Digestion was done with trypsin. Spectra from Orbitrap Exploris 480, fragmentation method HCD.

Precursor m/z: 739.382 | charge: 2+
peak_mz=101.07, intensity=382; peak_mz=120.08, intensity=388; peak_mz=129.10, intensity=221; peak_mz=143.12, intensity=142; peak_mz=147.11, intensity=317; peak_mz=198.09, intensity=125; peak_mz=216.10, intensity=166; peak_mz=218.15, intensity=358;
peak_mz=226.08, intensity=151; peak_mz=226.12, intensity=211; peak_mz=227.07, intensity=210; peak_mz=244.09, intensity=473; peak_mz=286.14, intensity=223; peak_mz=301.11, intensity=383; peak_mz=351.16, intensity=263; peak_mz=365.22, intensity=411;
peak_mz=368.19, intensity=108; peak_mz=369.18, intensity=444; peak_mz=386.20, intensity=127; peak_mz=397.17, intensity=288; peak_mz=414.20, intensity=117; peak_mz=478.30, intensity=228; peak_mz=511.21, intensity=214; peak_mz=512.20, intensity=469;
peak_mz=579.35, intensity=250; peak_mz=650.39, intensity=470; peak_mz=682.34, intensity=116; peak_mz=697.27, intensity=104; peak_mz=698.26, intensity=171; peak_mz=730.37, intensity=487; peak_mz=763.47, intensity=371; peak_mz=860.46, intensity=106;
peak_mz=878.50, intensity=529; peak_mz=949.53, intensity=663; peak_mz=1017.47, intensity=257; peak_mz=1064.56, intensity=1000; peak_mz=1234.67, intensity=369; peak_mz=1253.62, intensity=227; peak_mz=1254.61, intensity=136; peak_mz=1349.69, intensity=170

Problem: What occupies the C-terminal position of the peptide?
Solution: Lysine, i.e. K.

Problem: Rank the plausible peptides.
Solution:
  QDGLDADIATLFAK	99%

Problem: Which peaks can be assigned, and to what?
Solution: 101.07 (a1) | 120.08 (imm F) | 129.10 (y1-H2O) | 147.11 (y1) | 216.10 (a2) | 218.15 (y2) | 226.08 (b2-H2O) | 227.07 (b2-NH3) | 244.09 (b2) | 286.14 (internal DGL) | 301.11 (b3) | 365.22 (y3) | 386.20 (a4) | 397.17 (b4-NH3) | 414.20 (b4) | 478.30 (y4) | 511.21 (b5-H2O) | 512.20 (b5-NH3) | 579.35 (y5) | 650.39 (y6) | 697.27 (b7-H2O) | 698.26 (b7-NH3) | 730.37 (p-H2O++) | 763.47 (y7) | 878.50 (y8) | 949.53 (y9) | 1064.56 (y10) | 1234.67 (y12) | 1349.69 (y13)

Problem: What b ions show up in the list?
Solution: b2, b3 and b4.

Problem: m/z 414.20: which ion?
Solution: Ion: b4. m/z: 414.20. Corresponds to the first 4 residues (QDGL), charge 1+.